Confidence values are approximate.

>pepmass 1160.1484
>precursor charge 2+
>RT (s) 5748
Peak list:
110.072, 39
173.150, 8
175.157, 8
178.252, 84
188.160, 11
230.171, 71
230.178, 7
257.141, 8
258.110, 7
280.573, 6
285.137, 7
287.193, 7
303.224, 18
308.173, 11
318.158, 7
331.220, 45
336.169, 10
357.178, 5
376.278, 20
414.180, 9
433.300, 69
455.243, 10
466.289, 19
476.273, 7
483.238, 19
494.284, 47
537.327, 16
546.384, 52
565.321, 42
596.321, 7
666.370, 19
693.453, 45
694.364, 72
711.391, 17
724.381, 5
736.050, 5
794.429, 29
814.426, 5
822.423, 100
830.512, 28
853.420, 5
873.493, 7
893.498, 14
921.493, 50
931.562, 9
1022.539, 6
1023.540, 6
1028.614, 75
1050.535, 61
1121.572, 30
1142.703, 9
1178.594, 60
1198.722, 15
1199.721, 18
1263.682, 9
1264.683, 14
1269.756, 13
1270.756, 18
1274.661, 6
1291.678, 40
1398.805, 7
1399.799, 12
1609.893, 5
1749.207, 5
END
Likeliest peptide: (+229.16)-TYAEQVEAGLPTHFIGK(+229.16)
Confidence: confident, 99%
Calculated monoisotopic mass: 2318.2676 Da | Precursor mass error: +6.3 ppm | Matched intensity: 86% | Bond coverage: 16 of 16 | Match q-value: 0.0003 | Source protein: Aldehyde oxidase and xanthine dehydrogenase molybdopterin binding (Dhaf_3146, B8G1B6)
Assignments:
| m/z | ion |
|---|---|
| 110.072 | imm. H |
| 230.171 | cleaved tag |
| 257.141 | internal HF-CO |
| 258.110 | internal EQ |
| 285.137 | internal HF |
| 303.224 | a1 |
| 318.158 | internal PTH-H2O |
| 331.220 | b1 |
| 336.169 | internal PTH |
| 357.178 | internal EQV |
| 376.278 | y1 |
| 433.300 | y2 |
| 455.243 | internal HFIG |
| 466.289 | a2 |
| 476.273 | b2-H2O |
| 483.238 | internal PTHF |
| 494.284 | b2 |
| 537.327 | a3 |
| 546.384 | y3 |
| 565.321 | b3 |
| 596.321 | internal PTHFI |
| 666.370 | a4 |
| 693.453 | y4 |
| 694.364 | b4 |
| 794.429 | a5 |
| 822.423 | b5 |
| 830.512 | y5 |
| 893.498 | a6 |
| 921.493 | b6 |
| 931.562 | y6 |
| 1022.539 | a7 |
| 1023.540 | a7 M+1 |
| 1028.614 | y7 |
| 1050.535 | b7 |
| 1121.572 | b8 |
| 1178.594 | b9 |
| 1198.722 | y9 |
| 1199.721 | y9 M+1 |
| 1263.682 | a10 |
| 1264.683 | a10 M+1 |
| 1269.756 | y10 |
| 1270.756 | y10 M+1 |
| 1274.661 | b10-NH3 |
| 1291.678 | b10 |
| 1398.805 | y11 |
| 1399.799 | y11 M+1 |

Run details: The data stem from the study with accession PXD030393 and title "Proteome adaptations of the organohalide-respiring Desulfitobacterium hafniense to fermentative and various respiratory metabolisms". Sample: Desulfitobacterium hafniense DCB-2. Sample details: strain: DCB-2; material: cells; extract: OFF-Gel peptide fraction; fraction: 05. Proteins were proteolysed with trypsin. The fragmentation method was HCD, and the measurements were made on Orbitrap Fusion Lumos.